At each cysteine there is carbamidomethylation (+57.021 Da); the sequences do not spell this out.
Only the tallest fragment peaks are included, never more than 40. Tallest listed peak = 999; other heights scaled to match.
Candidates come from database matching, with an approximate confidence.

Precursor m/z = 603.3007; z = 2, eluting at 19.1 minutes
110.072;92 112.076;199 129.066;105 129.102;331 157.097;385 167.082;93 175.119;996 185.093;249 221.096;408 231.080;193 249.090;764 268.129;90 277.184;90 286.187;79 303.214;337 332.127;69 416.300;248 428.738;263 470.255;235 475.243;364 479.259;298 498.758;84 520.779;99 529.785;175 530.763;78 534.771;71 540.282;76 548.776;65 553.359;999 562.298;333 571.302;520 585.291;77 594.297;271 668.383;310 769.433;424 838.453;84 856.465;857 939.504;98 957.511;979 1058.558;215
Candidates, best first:
1. M(ox)TTSTDHLKR 0.99
Modifications: oxidation on M1; Precursor mass error: -0.1 ppm; Share of listed intensity explained: 79%; Bonds covered: 9 of 9; Neutral mass: 1204.587 Da
Peak annotations: 175.119 y1; 303.214 y2; 416.300 y3; 553.359 y4; 668.383 y5; 769.433 y6; 856.465 y7; 428.738 y7 2+; 957.511 y8; 479.259 y8 2+; 1058.558 y9; 529.785 y9 2+; 249.090 b2; 286.187 y2-NH3; 838.453 y7-H2O; 939.504 y8-H2O; 470.255 y8-H2O 2+; 520.779 y9-H2O 2+; 185.093 b2-CH4SO; 231.080 b2-H2O; 332.127 b3-H2O; 221.096 a2; 571.302 precursor-CH4SO 2+; 594.297 precursor-H2O 2+; 110.072 imm. H

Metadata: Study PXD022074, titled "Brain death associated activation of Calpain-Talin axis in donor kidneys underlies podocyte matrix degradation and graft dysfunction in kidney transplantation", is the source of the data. Sample source (organism): Homo sapiens. Recorded for this sample: run type: fraction series; material: kidney cortex biopsy, pooled; fraction: gel slice 05. The proteins were cleaved with trypsin. Measured on Q Exactive HF.